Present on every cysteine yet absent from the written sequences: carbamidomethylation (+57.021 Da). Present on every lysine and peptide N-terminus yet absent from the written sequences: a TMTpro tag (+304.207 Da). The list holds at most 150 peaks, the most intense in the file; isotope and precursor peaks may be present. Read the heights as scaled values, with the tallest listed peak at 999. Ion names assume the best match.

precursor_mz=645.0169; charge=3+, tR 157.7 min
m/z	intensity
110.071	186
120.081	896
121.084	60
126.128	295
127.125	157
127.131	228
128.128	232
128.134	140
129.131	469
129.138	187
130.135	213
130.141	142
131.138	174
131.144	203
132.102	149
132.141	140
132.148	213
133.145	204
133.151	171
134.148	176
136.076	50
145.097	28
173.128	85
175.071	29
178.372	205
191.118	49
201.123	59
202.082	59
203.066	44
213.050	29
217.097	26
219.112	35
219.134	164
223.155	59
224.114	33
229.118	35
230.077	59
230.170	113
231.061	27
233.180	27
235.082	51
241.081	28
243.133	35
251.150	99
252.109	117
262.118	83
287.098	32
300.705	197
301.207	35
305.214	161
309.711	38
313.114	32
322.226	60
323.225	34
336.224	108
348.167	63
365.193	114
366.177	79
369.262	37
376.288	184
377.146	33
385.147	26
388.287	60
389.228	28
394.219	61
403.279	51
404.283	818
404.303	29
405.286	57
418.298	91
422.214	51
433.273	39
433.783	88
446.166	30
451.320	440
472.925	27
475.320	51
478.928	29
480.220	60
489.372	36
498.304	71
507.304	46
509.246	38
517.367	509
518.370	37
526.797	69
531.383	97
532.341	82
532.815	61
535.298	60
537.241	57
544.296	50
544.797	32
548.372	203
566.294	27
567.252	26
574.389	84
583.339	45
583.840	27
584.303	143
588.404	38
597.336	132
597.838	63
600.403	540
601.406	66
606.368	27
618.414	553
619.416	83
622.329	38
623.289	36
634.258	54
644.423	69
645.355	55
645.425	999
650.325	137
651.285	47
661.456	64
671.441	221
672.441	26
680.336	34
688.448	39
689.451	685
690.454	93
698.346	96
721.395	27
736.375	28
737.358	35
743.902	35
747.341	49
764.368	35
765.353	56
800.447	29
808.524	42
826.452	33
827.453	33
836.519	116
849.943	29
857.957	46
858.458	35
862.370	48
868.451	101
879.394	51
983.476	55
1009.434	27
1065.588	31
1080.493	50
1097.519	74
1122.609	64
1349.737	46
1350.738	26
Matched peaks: 219.134: y2; 584.303: y5; 698.346: y6; 868.451: y8; 983.476: y9; 1097.519: y10; 404.283: b1; 517.367: b2; 618.414: b3; 689.451: b4; 836.519: b5; 1065.588: b7; 1122.609: b8; 1349.737: b10; 743.902: b11²⁺; 800.447: b12²⁺; 857.957: b13²⁺; 201.123: y2-H2O; 566.294: y5-H2O; 680.336: y6-H2O; 1080.493: y10-NH3; 600.403: b3-H2O; 671.441: b4-H2O; 376.288: a1; 489.372: a2; 661.456: a4; 808.524: a5; 175.071: DS-CO internal; 191.118: AF-CO internal; 202.082: ND-CO internal; 203.066: DS internal; 219.112: AF internal; 223.155: HL-CO internal; 224.114: NH-CO internal; 229.118: LD internal; 230.077: ND internal; 251.150: HL internal; 252.109: NH internal; 262.118: FN internal; 287.098: NDG internal; 365.193: LNH internal; 366.177: HLD internal; 377.146: FND internal; 422.214: GLNH internal; 480.220: NHLD internal; 110.071: imm. H; 120.081: imm. F; 305.214: intact tag; 126.128: reporter ion; 127.125: reporter ion; 127.131: reporter ion; 128.128: reporter ion; 128.134: reporter ion; 129.131: reporter ion; 129.138: reporter ion; 130.135: reporter ion; 130.141: reporter ion; 131.138: reporter ion; 131.144: reporter ion; 132.141: reporter ion; 132.148: reporter ion; 133.145: reporter ion; 133.151: reporter ion; 134.148: reporter ion; 121.084: imm. F iso1; 405.286: b1 iso1; 518.370: b2 iso1; 601.406: b3-H2O iso1; 619.416: b3 iso1; 672.441: b4-H2O iso1; 690.454: b4 iso1; 858.458: b13²⁺ iso1; 1350.738: b10 iso1
Suggested sequence: VITAFNDGLNHLDSL - 99%
Formula: C80[13C]7H138N20[15N]2O27
Calculated monoisotopic mass: 1932.0277 Da
Precursor error: +0.6 ppm
Explained intensity: 66%
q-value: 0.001
Residues the ladder does not order: S14-L15

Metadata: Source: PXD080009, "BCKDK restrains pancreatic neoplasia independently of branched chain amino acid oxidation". Sample source (organism): Mus musculus. Sample details: material: pancreas tissue; extract: phosphopeptide enrichment (Fe-NTA). The peptides come from proteins digested with trypsin. Mass spectrometer Orbitrap Fusion Lumos, fragmentation HCD.